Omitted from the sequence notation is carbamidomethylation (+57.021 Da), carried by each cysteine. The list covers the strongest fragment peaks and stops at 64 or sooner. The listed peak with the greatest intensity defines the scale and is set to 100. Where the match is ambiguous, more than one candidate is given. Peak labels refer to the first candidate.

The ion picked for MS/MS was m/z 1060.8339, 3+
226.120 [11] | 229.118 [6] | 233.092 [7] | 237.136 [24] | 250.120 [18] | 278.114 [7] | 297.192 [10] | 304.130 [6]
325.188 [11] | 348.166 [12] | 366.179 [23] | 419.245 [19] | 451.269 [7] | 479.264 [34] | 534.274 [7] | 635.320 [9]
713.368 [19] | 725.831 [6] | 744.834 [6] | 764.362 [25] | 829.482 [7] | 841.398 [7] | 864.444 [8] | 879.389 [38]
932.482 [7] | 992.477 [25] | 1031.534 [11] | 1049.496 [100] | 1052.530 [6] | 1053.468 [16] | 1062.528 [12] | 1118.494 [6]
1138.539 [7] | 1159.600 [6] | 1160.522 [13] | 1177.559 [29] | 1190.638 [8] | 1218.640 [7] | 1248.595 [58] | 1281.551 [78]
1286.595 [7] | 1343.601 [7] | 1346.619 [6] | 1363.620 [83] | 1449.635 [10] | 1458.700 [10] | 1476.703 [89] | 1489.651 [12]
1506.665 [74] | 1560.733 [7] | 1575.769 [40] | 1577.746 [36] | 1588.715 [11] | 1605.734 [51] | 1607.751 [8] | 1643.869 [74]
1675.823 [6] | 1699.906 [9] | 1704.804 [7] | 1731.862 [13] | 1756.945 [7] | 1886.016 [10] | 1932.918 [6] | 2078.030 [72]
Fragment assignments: 226.120 (int. PAG); 229.118 (int. LD); 233.092 (b2-H2O+); 304.130 (b3-H2O+); 325.188 (int. PAGV); 419.245 (y3+); 534.274 (y4+); 635.320 (y5+); 744.834 (b15-H2O++); 764.362 (y6+); 879.389 (y7+); 992.477 (y8+); 1049.496 (y9+); 1053.468 (b9+); 1160.522 (y10-NH3+); 1177.559 (y10+); 1248.595 (y11+); 1281.551 (b12+); 1363.620 (y12+); 1449.635 (b14+); 1458.700 (y13-H2O+); 1476.703 (y13+); 1489.651 (b15-NH3+); 1506.665 (b15+); 1575.769 (y14+); 1577.746 (a16+); 1588.715 (b16-NH3+); 1605.734 (b16+); 1704.804 (b17+); 1731.862 (y16+); 1932.918 (b19+)
Top candidate: YSAFTDRPDGGNPAGVVLDAQGLDETDMLR
Posterior probability: 99%
Elemental formula: C135H210N38O49S | Theoretical neutral mass: 3179.4830 Da | Precursor error: -1.0 ppm | Matched intensity: 66% | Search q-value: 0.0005

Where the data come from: Source species: Streptomyces rimosus subsp. rimosus. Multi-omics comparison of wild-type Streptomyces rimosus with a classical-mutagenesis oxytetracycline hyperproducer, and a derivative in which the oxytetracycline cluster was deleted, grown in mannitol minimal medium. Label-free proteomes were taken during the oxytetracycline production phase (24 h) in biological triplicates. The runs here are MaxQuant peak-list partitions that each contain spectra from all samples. The sample: material: cells. The protein sample was treated with trypsin for digestion. MS used: Q Exactive HF. Processing: isotope clusters collapsed and converted to charge 1; other peaks left as measured.